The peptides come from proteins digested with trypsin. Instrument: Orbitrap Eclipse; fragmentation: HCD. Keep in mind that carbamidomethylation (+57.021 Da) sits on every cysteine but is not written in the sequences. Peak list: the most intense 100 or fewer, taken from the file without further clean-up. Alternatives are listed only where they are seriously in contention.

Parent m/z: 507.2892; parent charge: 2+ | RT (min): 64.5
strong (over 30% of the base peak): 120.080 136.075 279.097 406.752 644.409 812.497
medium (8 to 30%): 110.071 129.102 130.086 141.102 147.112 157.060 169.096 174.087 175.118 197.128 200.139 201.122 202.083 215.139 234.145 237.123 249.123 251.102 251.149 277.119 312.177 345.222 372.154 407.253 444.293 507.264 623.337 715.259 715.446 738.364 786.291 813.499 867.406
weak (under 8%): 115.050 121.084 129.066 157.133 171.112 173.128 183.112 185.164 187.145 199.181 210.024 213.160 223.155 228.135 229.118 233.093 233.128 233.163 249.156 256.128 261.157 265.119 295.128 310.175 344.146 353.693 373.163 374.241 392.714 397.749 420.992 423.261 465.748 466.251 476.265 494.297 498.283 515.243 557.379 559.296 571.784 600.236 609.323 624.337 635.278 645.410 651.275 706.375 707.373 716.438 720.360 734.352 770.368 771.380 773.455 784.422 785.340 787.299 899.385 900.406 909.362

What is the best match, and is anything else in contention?
NSPASLVGLR
How sure: 99%

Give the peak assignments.
812.497 y_8; 406.752 y_8^2; 644.409 y_6; 174.087 a_2; 175.118 y_1; 715.446 y_7; 407.253 y_8^2 13C; 813.499 y_8 13C; 202.083 b_2; 444.293 y_4; 345.222 y_3; 557.379 y_5; 645.410 y_6 13C; 256.128 internal SPA; 397.749 y_8-H2O^2; 498.283 precursor-H2O^2

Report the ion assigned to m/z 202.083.
m/z 202.083: b_2, the first 2 residues (NS), charge 1+.